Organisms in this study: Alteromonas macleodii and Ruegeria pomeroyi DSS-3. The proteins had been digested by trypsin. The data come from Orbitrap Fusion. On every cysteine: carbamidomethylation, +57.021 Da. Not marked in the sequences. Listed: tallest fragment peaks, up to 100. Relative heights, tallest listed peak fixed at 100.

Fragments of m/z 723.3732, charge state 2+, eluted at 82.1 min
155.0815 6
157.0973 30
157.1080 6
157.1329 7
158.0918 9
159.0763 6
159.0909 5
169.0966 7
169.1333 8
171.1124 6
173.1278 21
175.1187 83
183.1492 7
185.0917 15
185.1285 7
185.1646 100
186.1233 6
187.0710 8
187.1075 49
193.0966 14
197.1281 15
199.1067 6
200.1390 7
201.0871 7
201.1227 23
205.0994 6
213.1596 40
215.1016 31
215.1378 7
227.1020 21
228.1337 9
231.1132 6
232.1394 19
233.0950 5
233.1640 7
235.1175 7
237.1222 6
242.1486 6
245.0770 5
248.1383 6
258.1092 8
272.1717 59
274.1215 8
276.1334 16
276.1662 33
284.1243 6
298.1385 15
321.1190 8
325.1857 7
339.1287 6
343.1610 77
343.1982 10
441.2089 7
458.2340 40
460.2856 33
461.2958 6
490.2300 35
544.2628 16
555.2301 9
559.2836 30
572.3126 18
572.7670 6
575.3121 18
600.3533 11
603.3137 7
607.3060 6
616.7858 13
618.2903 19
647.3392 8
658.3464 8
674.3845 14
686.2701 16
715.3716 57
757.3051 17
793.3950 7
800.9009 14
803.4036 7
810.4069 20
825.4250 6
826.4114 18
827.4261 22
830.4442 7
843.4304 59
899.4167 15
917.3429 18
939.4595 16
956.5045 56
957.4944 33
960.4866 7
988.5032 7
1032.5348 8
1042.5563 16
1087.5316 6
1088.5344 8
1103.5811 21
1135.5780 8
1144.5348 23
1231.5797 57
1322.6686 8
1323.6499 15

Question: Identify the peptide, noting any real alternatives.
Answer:
1) DVQFIQGVTPEGR (secure)

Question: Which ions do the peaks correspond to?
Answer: 157.1080: y1-H2O, 158.0918: y1-NH3, 175.1187: y1, 187.1075: a2, 215.1016: b2, 232.1394: y2, 284.1243: int(PEG), 343.1610: b3, 441.2089: y4-NH3, 458.2340: y4, 490.2300: b4, 559.2836: y5, 603.3137: b5, 658.3464: y6, 715.3716: y7, 825.4250: y8-H2O, 826.4114: y8-NH3, 843.4304: y8, 956.5045: y9, 988.5032: b9, 1103.5811: y10

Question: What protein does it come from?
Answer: DUF1523 domain-containing protein (SPO3320, Q5LN92, Ruegeria pomeroyi), residues 64 to 76.

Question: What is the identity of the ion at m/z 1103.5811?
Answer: m/z 1103.5811 corresponds to y10, i.e. the last 10 residues (FIQGVTPEGR), charge 1+.

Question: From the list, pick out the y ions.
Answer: y1, y2, y4, y5, y6, y7, y8, y9 and y10.

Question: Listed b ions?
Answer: b2, b3, b4, b5 and b9.